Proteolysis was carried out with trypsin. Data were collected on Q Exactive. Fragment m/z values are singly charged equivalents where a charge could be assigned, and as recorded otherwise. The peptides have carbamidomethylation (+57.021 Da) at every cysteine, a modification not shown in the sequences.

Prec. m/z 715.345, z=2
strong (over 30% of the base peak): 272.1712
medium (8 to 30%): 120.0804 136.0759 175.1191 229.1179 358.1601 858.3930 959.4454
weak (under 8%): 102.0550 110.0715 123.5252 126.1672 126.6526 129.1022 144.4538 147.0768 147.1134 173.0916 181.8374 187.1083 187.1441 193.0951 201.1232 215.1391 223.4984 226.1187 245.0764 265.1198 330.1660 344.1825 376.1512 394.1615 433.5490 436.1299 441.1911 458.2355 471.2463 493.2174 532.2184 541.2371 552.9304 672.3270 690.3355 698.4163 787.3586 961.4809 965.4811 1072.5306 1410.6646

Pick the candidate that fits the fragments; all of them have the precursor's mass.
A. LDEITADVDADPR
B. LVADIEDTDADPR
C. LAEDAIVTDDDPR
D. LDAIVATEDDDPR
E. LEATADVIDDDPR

The answer is A, LDEITADVDADPR. Matches (b and y ions) = 11 for A, 3 for B, 2 for C, 3 for D and 2 for E.

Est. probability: 99%
Peak assignments:
mz,ion
102.06,imm(E)
173.09,internal TA
175.12,y1
187.14,internal IT-CO
201.12,a2
215.14,internal IT
229.12,b2
245.08,internal DE
272.17,y2
330.17,a3
344.18,internal EIT
358.16,b3
458.24,y4
471.25,b4
672.33,y6
787.36,y7
858.39,y8
959.45,y9
1072.53,y10